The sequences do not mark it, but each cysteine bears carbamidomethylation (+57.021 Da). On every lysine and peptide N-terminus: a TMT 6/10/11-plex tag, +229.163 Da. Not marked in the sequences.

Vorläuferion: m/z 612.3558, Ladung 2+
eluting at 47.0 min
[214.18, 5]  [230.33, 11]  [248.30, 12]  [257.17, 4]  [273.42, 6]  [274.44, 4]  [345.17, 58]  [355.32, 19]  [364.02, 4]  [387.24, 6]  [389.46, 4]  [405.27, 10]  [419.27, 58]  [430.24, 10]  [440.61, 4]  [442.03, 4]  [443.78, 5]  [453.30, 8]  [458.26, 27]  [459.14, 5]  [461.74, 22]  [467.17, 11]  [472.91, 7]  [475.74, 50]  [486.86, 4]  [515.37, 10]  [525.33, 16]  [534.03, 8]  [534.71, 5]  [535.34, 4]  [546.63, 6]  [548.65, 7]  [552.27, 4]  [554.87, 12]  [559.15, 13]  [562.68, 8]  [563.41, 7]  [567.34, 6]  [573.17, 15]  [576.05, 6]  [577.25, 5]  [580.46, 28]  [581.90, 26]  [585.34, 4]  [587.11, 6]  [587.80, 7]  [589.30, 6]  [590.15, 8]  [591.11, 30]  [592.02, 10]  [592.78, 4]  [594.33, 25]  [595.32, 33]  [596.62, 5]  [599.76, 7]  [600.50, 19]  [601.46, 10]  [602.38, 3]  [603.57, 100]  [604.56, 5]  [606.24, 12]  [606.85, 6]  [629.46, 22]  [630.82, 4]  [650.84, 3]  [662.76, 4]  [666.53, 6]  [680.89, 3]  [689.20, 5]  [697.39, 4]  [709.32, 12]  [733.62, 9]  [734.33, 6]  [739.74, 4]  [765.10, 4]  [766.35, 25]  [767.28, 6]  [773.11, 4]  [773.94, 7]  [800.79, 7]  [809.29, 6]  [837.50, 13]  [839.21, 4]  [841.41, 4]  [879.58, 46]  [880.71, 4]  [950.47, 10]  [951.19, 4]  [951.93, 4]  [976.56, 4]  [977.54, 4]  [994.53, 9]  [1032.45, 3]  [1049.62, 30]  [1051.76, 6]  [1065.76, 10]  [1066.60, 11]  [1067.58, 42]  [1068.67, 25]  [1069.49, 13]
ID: DIHNQIVR (99%)
Formula: C50[13C]4H91N16[15N]O15
Monoisotopic mass: 1222.6985 Da
Mass error: -1.2 ppm
Explained intensity: 47%
From protein: Uncharacterized protein (PAPYR_6627, A0ABQ8UEV8)
Position in protein: 22-29
Observed mass: 1222.697 Da
Order taken from the database: none
Peak identities: y2-NH3 = 257.17, b1 = 345.17, b4 2+ = 355.32, y3 = 387.24, b5 2+ = 419.27, a2 = 430.24, b2 = 458.26, b2 isotope = 459.14, b6 2+ = 475.74, y4 = 515.37, b7 2+ = 525.33, a3 = 567.34, b3 = 595.32, parent-H2O 2+ = 603.57, y5 = 629.46, b4 = 709.32, y6 = 766.35, y6 isotope = 767.28, b5 = 837.50, y7 = 879.58, y7 isotope = 880.71, b6 = 950.47, b7 = 1049.62

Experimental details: Source organism: Paratrimastix pyriformis. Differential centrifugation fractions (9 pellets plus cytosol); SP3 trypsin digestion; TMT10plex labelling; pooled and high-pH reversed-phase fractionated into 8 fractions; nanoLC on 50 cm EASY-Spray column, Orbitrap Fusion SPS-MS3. Digested with trypsin. MS instrument: Orbitrap Fusion | fragmentation: CID. Expect fragment mass errors of up to 0.5 m/z.